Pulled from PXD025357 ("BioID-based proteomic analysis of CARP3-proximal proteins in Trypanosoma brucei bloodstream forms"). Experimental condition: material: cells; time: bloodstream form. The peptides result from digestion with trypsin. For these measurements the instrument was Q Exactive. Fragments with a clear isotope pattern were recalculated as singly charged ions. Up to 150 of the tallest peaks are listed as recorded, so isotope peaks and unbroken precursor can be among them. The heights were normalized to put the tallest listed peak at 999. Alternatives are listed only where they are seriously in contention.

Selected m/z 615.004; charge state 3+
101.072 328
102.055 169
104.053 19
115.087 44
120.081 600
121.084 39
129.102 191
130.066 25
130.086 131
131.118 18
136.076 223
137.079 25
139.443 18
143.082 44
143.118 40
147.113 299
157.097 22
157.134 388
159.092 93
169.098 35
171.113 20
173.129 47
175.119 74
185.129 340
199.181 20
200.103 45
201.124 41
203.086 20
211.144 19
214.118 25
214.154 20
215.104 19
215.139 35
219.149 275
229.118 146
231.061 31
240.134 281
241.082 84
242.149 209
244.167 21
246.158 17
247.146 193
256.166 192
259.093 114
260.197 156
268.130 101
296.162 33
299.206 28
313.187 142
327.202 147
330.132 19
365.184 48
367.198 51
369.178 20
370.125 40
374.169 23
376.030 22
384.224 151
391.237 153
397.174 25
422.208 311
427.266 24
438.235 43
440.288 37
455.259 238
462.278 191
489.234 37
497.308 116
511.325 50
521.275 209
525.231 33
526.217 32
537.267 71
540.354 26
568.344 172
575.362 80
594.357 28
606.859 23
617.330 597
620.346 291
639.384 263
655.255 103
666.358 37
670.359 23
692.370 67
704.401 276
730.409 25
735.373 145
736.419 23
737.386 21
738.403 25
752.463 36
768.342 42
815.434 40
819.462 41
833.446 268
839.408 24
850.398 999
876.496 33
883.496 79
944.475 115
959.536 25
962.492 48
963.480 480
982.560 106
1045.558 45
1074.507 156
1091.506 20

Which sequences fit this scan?
AALQAIALQLN(deam)DVVGSMK
How sure: 99%

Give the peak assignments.
Q immonium	101.072
M immonium	104.053
a2	115.087
y1-H2O	129.102
y1-NH3	130.086
b2	143.082
y1	147.113
b3	256.166
ALQ internal	313.187
N(deam)DV internal	330.132
y3	365.184
b4-NH3	367.198
b4	384.224
y4	422.208
a5	427.266
b5-NH3	438.235
b5	455.259
y5	521.275
y10-H2O(2+)	537.267
a6	540.354
b6	568.344
y6	620.346
b7	639.384
y7	735.373
b8	752.463
y8	850.398
y9	963.480
y10-NH3	1074.507